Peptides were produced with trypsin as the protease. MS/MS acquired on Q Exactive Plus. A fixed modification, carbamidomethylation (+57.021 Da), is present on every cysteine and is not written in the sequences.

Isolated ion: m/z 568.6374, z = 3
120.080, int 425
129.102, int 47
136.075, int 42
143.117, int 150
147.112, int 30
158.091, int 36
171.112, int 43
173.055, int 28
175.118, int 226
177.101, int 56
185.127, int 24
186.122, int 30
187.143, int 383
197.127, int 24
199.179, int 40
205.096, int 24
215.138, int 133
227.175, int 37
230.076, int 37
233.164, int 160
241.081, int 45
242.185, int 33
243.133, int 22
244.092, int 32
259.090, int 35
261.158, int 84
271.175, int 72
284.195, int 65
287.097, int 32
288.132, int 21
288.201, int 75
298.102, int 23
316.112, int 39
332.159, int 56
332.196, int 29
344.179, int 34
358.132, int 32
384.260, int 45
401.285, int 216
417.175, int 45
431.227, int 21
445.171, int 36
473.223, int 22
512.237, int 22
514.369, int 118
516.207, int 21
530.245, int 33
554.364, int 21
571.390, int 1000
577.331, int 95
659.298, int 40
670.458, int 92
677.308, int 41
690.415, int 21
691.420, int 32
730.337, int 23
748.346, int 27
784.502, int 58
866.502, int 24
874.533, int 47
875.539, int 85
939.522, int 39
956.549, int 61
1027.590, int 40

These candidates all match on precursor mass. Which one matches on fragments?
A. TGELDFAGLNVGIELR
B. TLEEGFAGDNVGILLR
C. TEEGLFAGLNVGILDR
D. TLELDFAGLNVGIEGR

It's B: TLEEGFAGDNVGILLR.

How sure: confident, 99%
Marked peaks:
ion	m/z
immonium F	120.080
internal-GI-CO	143.117
y1-NH3	158.091
internal-GI	171.112
internal-GD	173.055
y1	175.118
internal-GF-CO	177.101
a2	187.143
b2-H2O	197.127
internal-IL-CO	199.179
internal-GF	205.096
b2	215.138
internal-IL	227.175
internal-DN	230.076
internal-EE-H2O	241.081
internal-LE	243.133
internal-AGD	244.092
internal-EE	259.090
y2-NH3	271.175
internal-GIL	284.195
internal-GDN	287.097
y2	288.201
internal-EEG-H2O	298.102
internal-EEG	316.112
b3	344.179
internal-AGDN	358.132
y3-NH3	384.260
y3	401.285
b4	473.223
b5-H2O	512.237
y4	514.369
b5	530.245
y5-NH3	554.364
y5	571.390
b6-H2O	659.298
y6	670.458
b6	677.308
b7-H2O	730.337
b7	748.346
y7	784.502
y9-NH3	939.522
y9	956.549
y10	1027.590